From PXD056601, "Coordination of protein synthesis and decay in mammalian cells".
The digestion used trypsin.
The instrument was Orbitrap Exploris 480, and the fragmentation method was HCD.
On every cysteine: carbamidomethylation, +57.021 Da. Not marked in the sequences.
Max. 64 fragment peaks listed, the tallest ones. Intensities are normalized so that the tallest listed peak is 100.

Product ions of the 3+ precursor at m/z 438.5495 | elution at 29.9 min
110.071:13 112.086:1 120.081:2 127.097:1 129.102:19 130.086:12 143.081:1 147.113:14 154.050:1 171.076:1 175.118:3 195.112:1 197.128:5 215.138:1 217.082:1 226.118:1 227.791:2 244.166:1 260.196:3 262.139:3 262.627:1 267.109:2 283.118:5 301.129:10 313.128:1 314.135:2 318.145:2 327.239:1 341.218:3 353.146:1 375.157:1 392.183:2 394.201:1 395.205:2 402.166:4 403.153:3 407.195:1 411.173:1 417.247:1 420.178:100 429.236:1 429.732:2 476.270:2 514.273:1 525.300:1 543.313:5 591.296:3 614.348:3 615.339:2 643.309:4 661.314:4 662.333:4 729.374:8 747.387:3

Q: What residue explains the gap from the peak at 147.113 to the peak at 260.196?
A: The gap is 113.083, which matches leucine or isoleucine (L/I), residue mass 113.084.

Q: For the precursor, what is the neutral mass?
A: Taking the proton mass 1.00728 off the m/z and then multiplying by 3 gives 1312.627 Da.

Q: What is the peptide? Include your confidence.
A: KEHEQADSEIK, very strong

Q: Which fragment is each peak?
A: Imm-H = 110.071, y1-H2O = 129.102, y1-NH3 = 130.086, y1 = 147.113, y2 = 260.196, b4++ = 262.627, b5-NH3++ = 318.145, b3 = 395.205, b7-NH3++ = 411.173, y4 = 476.270, y5 = 591.296, y6 = 662.333

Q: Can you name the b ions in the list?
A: b3 and b4.